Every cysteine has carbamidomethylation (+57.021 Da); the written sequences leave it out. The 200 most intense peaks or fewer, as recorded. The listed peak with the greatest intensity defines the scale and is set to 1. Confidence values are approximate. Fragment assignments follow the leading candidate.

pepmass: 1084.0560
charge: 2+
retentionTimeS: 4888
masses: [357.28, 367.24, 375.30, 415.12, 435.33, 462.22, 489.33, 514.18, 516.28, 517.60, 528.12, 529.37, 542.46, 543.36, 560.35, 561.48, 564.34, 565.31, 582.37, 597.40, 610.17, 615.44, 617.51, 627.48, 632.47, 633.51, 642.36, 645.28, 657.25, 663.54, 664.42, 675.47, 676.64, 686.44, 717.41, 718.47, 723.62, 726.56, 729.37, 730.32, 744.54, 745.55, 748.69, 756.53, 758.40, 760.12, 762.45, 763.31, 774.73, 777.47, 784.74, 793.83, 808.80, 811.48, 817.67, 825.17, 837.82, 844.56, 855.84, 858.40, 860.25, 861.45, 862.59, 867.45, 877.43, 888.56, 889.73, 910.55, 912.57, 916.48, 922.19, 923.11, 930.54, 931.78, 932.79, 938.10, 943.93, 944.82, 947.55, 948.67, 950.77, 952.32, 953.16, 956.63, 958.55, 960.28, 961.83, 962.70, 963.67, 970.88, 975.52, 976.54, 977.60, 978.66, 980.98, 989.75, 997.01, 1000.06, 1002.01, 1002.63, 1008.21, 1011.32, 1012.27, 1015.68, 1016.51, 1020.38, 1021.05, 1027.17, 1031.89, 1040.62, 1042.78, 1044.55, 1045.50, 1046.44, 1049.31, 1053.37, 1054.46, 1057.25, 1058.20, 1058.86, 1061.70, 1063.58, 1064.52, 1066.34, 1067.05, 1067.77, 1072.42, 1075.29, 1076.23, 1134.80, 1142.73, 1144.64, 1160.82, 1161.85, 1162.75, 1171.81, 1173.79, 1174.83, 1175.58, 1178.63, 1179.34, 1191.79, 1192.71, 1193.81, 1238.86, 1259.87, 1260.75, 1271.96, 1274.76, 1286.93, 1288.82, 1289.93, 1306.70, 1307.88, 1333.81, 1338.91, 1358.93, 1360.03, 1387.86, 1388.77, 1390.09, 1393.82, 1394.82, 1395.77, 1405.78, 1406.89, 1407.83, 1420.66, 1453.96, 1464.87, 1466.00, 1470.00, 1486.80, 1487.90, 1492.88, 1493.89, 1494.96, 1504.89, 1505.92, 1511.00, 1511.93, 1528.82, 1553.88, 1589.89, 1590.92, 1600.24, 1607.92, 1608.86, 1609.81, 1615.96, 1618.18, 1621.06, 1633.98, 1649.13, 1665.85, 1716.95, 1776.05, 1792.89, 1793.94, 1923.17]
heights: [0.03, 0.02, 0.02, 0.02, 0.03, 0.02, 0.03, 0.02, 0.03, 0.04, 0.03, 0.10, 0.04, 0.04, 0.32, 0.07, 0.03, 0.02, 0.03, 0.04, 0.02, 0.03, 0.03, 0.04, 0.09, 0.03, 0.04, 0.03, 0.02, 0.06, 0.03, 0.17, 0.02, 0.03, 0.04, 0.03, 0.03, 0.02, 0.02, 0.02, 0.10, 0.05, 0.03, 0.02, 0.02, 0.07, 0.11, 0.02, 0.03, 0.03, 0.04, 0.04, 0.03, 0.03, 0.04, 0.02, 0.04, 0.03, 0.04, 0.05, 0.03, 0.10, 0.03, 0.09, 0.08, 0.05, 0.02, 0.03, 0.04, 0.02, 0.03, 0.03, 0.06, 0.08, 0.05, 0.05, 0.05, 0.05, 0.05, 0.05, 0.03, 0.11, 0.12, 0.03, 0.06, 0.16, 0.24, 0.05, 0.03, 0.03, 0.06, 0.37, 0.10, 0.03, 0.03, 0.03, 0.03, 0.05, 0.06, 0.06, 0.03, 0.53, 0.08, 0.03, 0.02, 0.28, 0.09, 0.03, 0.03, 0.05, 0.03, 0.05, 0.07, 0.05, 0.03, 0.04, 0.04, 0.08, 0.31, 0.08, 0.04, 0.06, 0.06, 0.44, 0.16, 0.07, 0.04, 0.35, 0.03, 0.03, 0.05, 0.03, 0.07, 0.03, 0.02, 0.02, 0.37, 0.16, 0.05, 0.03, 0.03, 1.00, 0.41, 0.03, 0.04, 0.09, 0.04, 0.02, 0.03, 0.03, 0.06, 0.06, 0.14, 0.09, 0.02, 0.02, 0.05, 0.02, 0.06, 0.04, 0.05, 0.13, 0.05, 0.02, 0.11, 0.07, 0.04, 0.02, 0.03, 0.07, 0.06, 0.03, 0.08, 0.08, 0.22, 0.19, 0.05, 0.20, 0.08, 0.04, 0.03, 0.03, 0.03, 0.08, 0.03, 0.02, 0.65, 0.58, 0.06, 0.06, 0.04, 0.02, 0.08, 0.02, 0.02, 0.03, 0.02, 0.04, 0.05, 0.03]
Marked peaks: 375.30 y3; 560.35 y5; 675.47 y6; 930.54 y8; 1134.80 y10; 1191.79 y11; 1306.70 y12; 1405.78 y13; 1504.89 y14; 1633.98 y15; 867.45 y16 2+; 960.28 y18 2+; 435.33 b4; 762.45 b7; 861.45 b8; 976.54 b9; 1393.82 b13; 1492.88 b14; 1607.92 b15; 1792.89 b17; 961.83 b18 2+; 1387.86 y13-H2O; 1486.80 y14-H2O; 1615.96 y15-H2O; 516.28 b5-H2O; 744.54 b7-H2O; 958.55 b9-H2O; 1589.89 b15-H2O; 1075.29 precursor-H2O 2+; 561.48 y5 isotope; 676.64 y6 isotope; 745.55 b7-H2O isotope; 763.31 b7 isotope; 862.59 b8 isotope; 977.60 b9 isotope; 1192.71 y11 isotope; 1307.88 y12 isotope; 1394.82 b13 isotope; 1406.89 y13 isotope; 1493.89 b14 isotope; 1505.92 y14 isotope; 1608.86 b15 isotope; 1793.94 b17 isotope
Likeliest peptide: FTGEVEVVDGGFRVN[Deamidated]GKEVK [98%]
Molecular formula: C96H151N25O32
Monoisotopic mass: 2166.0957 Da
Share of listed intensity explained: 45%
Bond coverage: 14 of 19
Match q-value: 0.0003
Precursor neutral mass: 2166.097 Da

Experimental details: The biological material was derived from Staphylococcus aureus subsp. aureus str. Newman. Sample conditions: strain: Newman; material: cells; medium: chemically defined medium without methionine; treatment: methionine addition after methionine deprivation; dose: 10 mM methionine; time: 240 min after methionine addition; method: Orbitrap Elite, label-free. The proteins were cleaved with trypsin. Fragmentation technique: CID. Fragment m/z values are accurate only to about 0.5.